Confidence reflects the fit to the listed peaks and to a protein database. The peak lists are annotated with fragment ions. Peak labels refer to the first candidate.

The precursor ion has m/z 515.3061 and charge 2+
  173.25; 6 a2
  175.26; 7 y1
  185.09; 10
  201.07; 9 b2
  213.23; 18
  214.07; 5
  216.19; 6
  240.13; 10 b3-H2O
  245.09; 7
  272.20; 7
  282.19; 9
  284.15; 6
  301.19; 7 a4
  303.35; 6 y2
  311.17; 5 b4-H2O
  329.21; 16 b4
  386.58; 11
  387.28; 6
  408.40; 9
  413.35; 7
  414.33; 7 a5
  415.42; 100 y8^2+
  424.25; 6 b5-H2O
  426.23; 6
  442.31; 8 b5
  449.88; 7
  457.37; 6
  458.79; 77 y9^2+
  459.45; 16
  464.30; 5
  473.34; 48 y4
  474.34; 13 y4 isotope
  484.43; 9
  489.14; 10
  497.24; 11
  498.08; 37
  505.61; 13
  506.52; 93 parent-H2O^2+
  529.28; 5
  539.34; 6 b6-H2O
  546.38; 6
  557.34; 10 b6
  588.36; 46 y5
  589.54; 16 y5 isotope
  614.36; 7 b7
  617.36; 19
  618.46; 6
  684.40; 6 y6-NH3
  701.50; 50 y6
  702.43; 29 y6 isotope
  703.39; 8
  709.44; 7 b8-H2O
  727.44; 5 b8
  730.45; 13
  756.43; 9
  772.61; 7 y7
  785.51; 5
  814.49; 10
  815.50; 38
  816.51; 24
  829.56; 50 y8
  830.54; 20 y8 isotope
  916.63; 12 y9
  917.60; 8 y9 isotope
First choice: LSGALDGLKR
Match confidence: 0.99
Mods: none
Formula: C44H80N14O14
Theoretical neutral mass: 1028.5978 Da
Precursor error: -0.2 ppm
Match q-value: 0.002
Source protein: 6,7-dimethyl-8-ribityllumazine synthase (ribH, A0A7V9Z3C2)
Position in protein: 31-40
Taxon: Thermaerobacillus caldiproteolyticus
Peptide ends: one end was not made by the enzyme
Residues whose order the peaks leave open: none

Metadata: Sample organism: Thermaerobacillus caldiproteolyticus. Conditions of this sample: strain: 1A02591; material: culture supernatant (secretome); medium: casein medium (0.3% casein, 0.2% yeast extract, artificial seawater, pH 7.5); time: 12 h growth at 55°C; extract: TCA/acetone precipitated proteins, trypsin digest; genome: JAEILW000000000. Digest: trypsin. Fragmentation: CID; instrument: LTQ Orbitrap Elite. Expect fragment mass errors of up to 0.5 m/z.